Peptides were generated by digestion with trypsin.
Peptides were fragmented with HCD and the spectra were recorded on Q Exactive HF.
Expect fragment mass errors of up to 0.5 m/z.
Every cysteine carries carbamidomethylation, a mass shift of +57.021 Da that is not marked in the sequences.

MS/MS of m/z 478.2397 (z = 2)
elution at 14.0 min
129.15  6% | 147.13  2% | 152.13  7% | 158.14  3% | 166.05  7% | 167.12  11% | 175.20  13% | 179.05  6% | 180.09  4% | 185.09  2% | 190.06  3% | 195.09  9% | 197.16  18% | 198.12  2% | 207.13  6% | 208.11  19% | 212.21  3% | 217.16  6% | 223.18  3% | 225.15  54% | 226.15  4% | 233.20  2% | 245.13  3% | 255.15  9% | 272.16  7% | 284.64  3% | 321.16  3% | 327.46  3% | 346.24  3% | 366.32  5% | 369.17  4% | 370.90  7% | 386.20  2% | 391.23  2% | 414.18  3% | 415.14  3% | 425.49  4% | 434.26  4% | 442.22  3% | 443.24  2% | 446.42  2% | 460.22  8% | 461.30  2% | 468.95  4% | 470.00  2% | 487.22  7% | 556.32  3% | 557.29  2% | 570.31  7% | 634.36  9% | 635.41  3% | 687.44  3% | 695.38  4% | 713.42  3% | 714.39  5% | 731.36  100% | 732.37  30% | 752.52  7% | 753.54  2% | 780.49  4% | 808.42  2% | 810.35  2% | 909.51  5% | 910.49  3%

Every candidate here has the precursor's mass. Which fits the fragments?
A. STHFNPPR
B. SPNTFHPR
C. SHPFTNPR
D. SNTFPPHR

C, which is SHPFTNPR. Counting the matched b and y ions gives 5 for A, 7 for B, 12 for C and 4 for D.

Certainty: 0.99
Fragment assignments:
mz,ion
158.14,y1-NH3
175.20,y1
197.16,a2
207.13,b2-H2O
208.11,b2-NH3
225.15,b2
255.15,y2-NH3
272.16,y2
369.17,y3-NH3
386.20,y3
487.22,y4
570.31,b5
634.36,y5
635.41,y5 isotope
713.42,y6-H2O
714.39,y6-NH3
731.36,y6
732.37,y6 isotope